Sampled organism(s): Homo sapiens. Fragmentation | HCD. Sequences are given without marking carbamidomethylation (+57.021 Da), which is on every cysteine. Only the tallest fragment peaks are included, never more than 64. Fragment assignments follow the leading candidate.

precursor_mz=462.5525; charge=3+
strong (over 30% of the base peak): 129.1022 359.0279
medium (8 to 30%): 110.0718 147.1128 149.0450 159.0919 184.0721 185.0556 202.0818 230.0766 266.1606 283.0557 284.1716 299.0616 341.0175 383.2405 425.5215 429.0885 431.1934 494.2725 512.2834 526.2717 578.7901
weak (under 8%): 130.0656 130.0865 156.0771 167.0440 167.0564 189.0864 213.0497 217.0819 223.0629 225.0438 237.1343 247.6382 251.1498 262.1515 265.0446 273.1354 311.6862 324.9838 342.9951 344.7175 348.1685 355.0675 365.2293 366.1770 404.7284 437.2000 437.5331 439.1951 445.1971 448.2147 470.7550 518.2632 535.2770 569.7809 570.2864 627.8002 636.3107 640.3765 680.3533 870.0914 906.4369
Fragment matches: {"y1+ +K": 147.1128, "y2+ +H": 284.1716, "y3+ +V": 383.2405, "y4+ +E": 512.2834, "y5+ +K": 640.3765, "y7++ +NW": 470.7550, "y8++ +E": 535.2770, "y9++ +S": 578.7901, "y10++ +D": 636.3107, "b2+ +ND": 230.0766, "y1-H2O+": 129.1022, "y1-NH3+": 130.0865, "y2-H2O+": 266.1606, "y3-H2O+": 365.2293, "y4-H2O+": 494.2725, "y4-H2O++": 247.6382, "y5-H2O++": 311.6862, "y6-H2O++": 404.7284, "y8-H2O++": 526.2717, "y9-H2O++": 569.7809, "y9-NH3++": 570.2864, "y10-NH3++": 627.8002, "b2-NH3+": 213.0497, "a2+": 202.0818, "int(EVH-H2O)": 348.1685, "int(EVH)": 366.1770, "imm(H)": 110.0718, "imm(W)": 159.0919}
Candidates:
- NDSENWKEVHK: 99%
Calculated mass: 1384.6371 Da
Mass error: -1.1 ppm
Explained intensity: 42%
From protein: L-lactate dehydrogenase B chain (LDHB, P07195)
Residues: 223-233
Species: Homo sapiens